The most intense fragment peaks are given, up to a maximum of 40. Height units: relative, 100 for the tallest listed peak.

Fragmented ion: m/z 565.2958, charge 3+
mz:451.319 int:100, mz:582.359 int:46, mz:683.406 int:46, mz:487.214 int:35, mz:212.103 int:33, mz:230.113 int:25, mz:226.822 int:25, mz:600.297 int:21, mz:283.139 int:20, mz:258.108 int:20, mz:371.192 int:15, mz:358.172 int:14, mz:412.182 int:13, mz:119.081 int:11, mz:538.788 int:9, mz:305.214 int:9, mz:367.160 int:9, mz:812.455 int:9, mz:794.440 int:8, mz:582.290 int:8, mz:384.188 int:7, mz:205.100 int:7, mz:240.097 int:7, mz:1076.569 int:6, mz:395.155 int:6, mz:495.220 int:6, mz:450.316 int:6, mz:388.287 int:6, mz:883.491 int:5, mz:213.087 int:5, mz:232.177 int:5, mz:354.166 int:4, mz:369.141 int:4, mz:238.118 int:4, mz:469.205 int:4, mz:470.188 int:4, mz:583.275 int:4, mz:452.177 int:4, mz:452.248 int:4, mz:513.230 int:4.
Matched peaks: 451.32 -> y_1 +K(tmtpro), 582.36 -> y_2 +M, 683.41 -> y_3 +T, 812.46 -> y_4 +E, 883.49 -> y_5 +A, 230.11 -> b_2 +TQ, 358.17 -> b_3 +Q, 487.21 -> b_4 +E, 600.30 -> b_5 +I, 794.44 -> y_4-H2O, 1076.57 -> y_7-H2O, 538.79 -> y_7-H2O(2+), 212.10 -> b_2-H2O, 213.09 -> b_2-NH3, 469.21 -> b_4-H2O, 470.19 -> b_4-NH3, 582.29 -> b_5-H2O, 583.28 -> b_5-NH3, 240.10 -> int QE-H2O, 258.11 -> int QE, 283.14 -> int PNA, 371.19 -> int QEI, 412.18 -> int PNAE, 513.23 -> int PNAET, 305.21 -> intact tag
Candidate: TQQEIPNAETMK(tmtpro)
Match confidence: confident, 99%
PTMs: a TMTpro tag on K12
Monoisotopic mass: 1692.8677 Da
Mass error: -1.3 ppm
Explained intensity: 81%
Backbone bonds with an ion: 9 of 11
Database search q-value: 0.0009
Measured neutral mass: 1692.866 Da
Residues whose order the peaks leave open: T1-Q2, P6-N7

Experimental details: The proteins underwent trypsin digestion. These spectra were measured on Orbitrap Fusion Lumos.